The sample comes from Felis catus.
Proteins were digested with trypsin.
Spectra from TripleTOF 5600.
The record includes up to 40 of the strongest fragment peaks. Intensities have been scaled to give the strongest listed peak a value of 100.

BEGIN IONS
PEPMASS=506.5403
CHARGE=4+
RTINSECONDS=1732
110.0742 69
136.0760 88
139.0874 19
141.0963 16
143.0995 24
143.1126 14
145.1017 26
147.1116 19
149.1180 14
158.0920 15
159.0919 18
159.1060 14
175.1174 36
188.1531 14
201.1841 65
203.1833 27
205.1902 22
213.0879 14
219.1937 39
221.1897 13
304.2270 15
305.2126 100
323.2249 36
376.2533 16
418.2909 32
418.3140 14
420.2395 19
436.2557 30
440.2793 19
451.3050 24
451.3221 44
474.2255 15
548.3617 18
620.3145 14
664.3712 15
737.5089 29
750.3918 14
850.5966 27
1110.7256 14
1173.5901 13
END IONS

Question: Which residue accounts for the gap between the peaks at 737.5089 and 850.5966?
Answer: Here the gap is 113.0877, a match for leucine or isoleucine (L/I) with its residue mass of 113.0841.

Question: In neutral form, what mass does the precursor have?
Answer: The calculation (m/z − 1.00728) × 4 returns 2022.132 Da.

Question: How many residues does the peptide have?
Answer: The peptide has 11 residues.

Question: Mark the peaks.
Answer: y1 (175.1174) | y4 (474.2255) | y6 (750.3918) | b1 (737.5089) | b2 (850.5966) | b4 (1110.7256) | y1-NH3 (158.0920) | imm Y (136.0760) | tag ion (305.2126)

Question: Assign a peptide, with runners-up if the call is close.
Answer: [+304.2054]-K[+304.2054]LPYYYLSPDR
Reliability: 0.98